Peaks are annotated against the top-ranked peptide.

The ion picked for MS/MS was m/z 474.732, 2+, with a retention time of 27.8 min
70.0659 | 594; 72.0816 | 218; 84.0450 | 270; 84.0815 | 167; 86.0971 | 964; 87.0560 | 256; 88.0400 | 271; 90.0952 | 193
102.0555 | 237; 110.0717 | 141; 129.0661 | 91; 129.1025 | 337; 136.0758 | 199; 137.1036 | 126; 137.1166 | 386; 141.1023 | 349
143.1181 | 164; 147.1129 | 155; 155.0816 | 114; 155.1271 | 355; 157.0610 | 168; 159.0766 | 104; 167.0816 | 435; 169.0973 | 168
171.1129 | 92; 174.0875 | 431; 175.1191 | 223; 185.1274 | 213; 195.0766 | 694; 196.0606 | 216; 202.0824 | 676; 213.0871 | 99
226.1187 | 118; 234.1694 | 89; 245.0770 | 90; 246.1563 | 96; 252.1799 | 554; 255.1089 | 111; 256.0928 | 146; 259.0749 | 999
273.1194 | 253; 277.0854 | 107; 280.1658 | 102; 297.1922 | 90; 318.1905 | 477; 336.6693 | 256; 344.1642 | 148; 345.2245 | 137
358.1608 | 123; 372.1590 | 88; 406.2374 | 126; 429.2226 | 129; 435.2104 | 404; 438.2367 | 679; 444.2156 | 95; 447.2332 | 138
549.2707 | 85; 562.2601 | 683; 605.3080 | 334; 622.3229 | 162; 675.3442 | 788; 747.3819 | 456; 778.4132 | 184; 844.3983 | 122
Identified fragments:
mz,ion
72.0816,imm(V)
84.0450,imm(E-H2O)
87.0560,a1
102.0555,imm(E)
174.0875,a2
175.1191,y1
202.0824,b2
246.1563,y2
255.1089,b3-H2O
256.0928,b3-NH3
273.1194,b3
345.2245,y3
605.3080,y5
747.3819,y7
Interpretation: NSAAEMVAR [99%]
PTMs: none
Intensity explained: 22%
Cleavages seen: 6 of 8
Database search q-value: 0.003
Source protein: Protein sly1 homolog (Slh, Q24179)
Position in protein: 204-212
Protein's organism: Drosophila melanogaster

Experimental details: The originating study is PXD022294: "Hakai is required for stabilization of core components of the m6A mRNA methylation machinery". This sample is of Drosophila melanogaster origin. Sample conditions: strain: S2R+; material: cells; silac mix: Hakai knockdown (heavy) vs lacZ control knockdown (light), forward. Digestion of the proteins employed trypsin. The measurements used Q Exactive Plus as the mass spectrometer and HCD for fragmentation.